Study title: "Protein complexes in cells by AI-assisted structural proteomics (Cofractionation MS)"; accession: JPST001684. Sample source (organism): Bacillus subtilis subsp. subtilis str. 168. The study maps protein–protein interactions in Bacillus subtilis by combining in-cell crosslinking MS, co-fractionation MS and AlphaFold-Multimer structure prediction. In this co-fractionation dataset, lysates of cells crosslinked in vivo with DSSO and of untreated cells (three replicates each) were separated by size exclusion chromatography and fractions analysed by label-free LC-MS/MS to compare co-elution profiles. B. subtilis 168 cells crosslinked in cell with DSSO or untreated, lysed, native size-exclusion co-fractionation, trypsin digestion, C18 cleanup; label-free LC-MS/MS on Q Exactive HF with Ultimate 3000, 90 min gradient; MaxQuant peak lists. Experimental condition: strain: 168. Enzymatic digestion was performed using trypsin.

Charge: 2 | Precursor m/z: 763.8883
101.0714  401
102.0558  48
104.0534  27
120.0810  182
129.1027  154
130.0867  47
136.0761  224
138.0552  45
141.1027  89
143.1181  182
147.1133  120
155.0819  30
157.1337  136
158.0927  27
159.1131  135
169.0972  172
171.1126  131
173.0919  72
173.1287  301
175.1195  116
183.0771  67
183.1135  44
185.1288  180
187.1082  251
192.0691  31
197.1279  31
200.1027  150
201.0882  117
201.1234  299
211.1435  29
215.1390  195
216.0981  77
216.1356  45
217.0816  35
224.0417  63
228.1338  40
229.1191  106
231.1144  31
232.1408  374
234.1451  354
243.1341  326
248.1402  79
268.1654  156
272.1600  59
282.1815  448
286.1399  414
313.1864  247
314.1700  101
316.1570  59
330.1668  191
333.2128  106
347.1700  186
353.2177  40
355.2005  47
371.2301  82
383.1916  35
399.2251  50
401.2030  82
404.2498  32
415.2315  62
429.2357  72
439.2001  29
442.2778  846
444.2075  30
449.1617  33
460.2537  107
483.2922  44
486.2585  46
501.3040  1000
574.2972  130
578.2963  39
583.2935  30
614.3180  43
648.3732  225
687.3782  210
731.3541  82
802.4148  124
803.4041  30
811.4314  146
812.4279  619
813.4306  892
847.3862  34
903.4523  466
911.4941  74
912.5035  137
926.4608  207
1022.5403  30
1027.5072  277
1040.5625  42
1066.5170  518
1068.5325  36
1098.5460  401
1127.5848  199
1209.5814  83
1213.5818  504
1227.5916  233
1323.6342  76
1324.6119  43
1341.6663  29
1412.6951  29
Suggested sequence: VSLEATDYFPAVSK - 99%
Precursor error: -2.9 ppm
Share of listed intensity explained: 35%
From protein: Flagellar hook-associated protein 1 (flgK, P39810)
Position in protein: 42-55
Precursor neutral mass: 1525.762 Da
Residues whose order the peaks leave open: V1-S2
Matched peaks:
| m/z | ion |
|---|---|
| 501.3040 | y5 |
| 282.1815 | b3-18 |
| 1098.5460 | y10 |
| 234.1451 | y2 |
| 1027.5072 | y9 |
| 187.1082 | b2 |
| 1227.5916 | y11 |
| 648.3732 | y6 |
| 136.0761 | imm. Y |
| 926.4608 | y8 |
| 330.1668 | internal SLE |
| 120.0810 | imm. F |
| 169.0972 | b2-18 |
| 268.1654 | internal PAV |
| 129.1027 | y1-18 |
| 811.4314 | y7 |
| 159.1131 | a2 |
| 147.1133 | y1 |
| 333.2128 | y3 |
| 314.1700 | internal LEA |
| 1209.5814 | y11-18 |
| 401.2030 | internal SLEA |
| 1323.6342 | y12-17 |
| 429.2357 | b4 |
| 415.2315 | internal FPAV |
| 102.0558 | imm. E |
| 130.0867 | y1-17 |
| 355.2005 | internal PAVS |
| 216.1356 | y2-18 |
| 483.2922 | y5-18 |
| 404.2498 | y4 |